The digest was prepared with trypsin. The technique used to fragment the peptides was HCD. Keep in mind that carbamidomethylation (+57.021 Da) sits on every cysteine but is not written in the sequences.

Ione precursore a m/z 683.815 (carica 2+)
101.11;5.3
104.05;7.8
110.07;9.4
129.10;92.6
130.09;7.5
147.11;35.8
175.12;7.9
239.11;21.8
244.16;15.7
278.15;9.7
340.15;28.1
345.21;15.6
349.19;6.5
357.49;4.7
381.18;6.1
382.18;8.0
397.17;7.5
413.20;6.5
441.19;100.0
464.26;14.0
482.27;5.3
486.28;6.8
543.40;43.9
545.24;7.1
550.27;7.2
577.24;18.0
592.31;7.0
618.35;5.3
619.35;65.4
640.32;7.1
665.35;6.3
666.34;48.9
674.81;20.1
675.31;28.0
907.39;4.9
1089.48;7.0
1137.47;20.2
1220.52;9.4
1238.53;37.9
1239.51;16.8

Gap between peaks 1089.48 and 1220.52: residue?
The spacing comes out at 131.04. That corresponds to methionine (M), residue mass 131.04.

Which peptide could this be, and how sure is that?
KTETDNQSNAMK (0.90)

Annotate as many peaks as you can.
101.11 → a1
104.05 → Imm-M
129.10 → y1-H2O
130.09 → y1-NH3
147.11 → y1
278.15 → y2
349.19 → y3
545.24 → b10^2+
550.27 → y5
674.81 → p-H2O^2+
675.31 → p-NH3^2+
907.39 → y8
1089.48 → b10
1137.47 → y10
1220.52 → b11
1238.53 → y11

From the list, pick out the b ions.
b10 and b11.

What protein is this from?
Terminal uridylyltransferase 4 (TUT4, Q5TAX3), residues 600 to 611.